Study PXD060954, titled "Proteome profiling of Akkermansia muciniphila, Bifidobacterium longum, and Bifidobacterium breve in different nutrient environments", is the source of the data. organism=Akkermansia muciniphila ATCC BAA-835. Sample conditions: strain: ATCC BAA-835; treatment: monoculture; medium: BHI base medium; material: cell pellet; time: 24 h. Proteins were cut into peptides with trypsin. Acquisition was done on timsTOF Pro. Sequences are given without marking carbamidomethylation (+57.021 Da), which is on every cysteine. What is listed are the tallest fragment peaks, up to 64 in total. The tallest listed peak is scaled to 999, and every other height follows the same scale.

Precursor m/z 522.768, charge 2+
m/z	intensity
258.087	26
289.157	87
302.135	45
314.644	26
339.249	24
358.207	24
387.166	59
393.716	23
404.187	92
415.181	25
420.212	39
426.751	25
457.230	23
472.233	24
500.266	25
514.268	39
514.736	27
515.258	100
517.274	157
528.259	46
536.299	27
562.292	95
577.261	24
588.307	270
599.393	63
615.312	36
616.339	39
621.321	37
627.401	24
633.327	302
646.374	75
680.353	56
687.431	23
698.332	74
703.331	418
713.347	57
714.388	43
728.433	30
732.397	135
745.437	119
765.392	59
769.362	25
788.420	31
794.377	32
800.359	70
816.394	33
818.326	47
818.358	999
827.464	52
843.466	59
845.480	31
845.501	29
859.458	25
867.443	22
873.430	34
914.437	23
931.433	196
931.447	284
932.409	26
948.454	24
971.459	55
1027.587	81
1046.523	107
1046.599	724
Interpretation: ILDDAIDNR
Probability: 99%
Theoretical neutral mass: 1043.5247 Da
Bonds covered: 7 of 8
Organism: Akkermansia muciniphila
Precursor neutral mass: 1043.521 Da
Peaks accounted for:
mz,ion
289.157,y2
387.166,y3-NH3
404.187,y3
415.181,int LDDA
457.230,b4
500.266,a5
517.274,y4
528.259,b5
588.307,y5
703.331,y6
800.359,y7-H2O
818.358,y7
914.437,y8-NH3
931.447,y8